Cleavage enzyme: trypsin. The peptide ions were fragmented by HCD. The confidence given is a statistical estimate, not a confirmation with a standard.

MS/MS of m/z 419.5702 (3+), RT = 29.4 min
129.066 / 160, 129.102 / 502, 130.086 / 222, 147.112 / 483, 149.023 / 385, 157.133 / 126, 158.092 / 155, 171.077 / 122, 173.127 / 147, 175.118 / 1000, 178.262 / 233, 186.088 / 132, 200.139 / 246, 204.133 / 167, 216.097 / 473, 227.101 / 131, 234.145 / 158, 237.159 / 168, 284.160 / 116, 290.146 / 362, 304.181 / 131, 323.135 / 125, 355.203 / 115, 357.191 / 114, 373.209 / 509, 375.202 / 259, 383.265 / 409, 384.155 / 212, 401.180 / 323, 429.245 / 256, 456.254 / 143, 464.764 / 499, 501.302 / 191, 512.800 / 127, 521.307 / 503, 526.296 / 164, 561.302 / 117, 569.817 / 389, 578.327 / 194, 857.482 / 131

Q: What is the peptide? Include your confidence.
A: TNLANNKKPEK
Estimated probability: 99%

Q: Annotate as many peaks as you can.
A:
129.102,y1-18
130.086,y1-17
147.112,y1
158.092,internal AN-28
186.088,internal AN
216.097,b2
227.101,internal PE
357.191,internal NNK
373.209,y3
429.245,y7^2
456.254,y8-17^2
464.764,y8^2
501.302,y4
521.307,y9^2
569.817,y10-17^2
578.327,y10^2
857.482,y7

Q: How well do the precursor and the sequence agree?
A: From the calculated m/z, 419.5701, an error of +0.3 ppm follows.

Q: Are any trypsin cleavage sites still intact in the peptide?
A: Missed sites: 1, after K7.

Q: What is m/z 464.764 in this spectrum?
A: Ion y8^2 is the peak at m/z 464.764: the last 8 residues (ANNKKPEK), charge 2+.

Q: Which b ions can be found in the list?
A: b2.